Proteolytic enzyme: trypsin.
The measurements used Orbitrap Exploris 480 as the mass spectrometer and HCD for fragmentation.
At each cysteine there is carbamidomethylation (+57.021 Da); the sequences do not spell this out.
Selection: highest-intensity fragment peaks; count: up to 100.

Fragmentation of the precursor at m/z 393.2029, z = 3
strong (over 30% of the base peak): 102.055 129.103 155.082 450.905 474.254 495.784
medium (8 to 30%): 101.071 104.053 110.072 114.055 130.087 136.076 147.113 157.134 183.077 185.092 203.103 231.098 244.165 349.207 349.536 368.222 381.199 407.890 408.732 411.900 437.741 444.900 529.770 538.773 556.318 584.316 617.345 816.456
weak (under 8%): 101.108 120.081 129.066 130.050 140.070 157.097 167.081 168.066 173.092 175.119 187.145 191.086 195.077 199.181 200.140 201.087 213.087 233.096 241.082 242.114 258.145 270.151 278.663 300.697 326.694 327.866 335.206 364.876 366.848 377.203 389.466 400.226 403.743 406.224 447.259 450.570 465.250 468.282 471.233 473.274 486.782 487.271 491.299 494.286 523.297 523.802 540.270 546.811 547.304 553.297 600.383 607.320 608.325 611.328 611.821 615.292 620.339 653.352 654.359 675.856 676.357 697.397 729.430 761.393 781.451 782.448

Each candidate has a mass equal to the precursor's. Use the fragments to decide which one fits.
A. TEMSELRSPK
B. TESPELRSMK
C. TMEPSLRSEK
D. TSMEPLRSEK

A, namely TEMSELRSPK. How many b and y ions match? 10 for A, 4 for B, 5 for C and 3 for D.

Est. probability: 0.99
Fragment matches: 101.11 (immonium K), 102.06 (immonium E), 104.05 (immonium M), 129.10 (y1-H2O), 130.09 (y1-NH3), 147.11 (y1), 157.10 (y3-H2O++), 203.10 (a2), 213.09 (b2-H2O), 231.10 (b2), 244.17 (y2), 300.70 (y5++), 408.73 (y7++), 465.25 (y8-H2O++), 474.25 (y8++), 529.77 (y9-H2O++), 538.77 (y9++), 600.38 (y5), 729.43 (y6), 816.46 (y7)
Likely also present: GQRELIIGDRQTGK/4 at m/z 393.48, with 471.23 (b4), 584.32 (b5), 697.40 (b6), 761.39 (y7)